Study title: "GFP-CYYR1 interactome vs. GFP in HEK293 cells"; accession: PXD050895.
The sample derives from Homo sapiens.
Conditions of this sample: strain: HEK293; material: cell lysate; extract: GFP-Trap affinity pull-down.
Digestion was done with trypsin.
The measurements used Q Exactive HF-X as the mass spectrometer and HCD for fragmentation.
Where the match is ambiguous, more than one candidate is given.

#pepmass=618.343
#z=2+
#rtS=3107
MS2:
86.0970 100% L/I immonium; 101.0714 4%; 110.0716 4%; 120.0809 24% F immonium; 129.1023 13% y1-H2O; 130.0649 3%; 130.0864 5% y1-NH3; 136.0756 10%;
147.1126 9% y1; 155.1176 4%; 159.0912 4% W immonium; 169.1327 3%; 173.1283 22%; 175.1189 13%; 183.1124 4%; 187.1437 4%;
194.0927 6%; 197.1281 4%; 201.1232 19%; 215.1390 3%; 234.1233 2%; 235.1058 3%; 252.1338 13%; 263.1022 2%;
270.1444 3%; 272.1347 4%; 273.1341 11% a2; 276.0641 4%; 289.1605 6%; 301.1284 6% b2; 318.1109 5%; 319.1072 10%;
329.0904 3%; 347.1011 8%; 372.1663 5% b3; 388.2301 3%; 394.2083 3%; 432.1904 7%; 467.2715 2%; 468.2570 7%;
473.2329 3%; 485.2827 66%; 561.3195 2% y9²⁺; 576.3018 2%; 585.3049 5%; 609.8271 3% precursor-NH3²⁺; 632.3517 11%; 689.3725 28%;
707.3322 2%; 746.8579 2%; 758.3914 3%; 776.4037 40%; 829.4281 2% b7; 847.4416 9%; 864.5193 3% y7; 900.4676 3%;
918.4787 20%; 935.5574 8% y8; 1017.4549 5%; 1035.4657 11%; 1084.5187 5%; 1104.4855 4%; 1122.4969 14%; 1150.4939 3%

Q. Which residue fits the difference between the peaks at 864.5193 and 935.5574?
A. A difference of 71.0381 is observed; it matches alanine (A), residue mass 71.0371.

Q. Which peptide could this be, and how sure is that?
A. NWALKESFIK
Posterior probability: 0.99
Other candidates: n/a

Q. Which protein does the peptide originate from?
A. L-aminoadipate-semialdehyde dehydrogenase-phosphopantetheinyl transferase (AASDHPPT, Q9NRN7), residues 176 to 185.

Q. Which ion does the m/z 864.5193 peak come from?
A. The ion y7 accounts for m/z 864.5193: the last 7 residues (LKESFIK), charge 1+.

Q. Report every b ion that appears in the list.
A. b2, b3 and b7.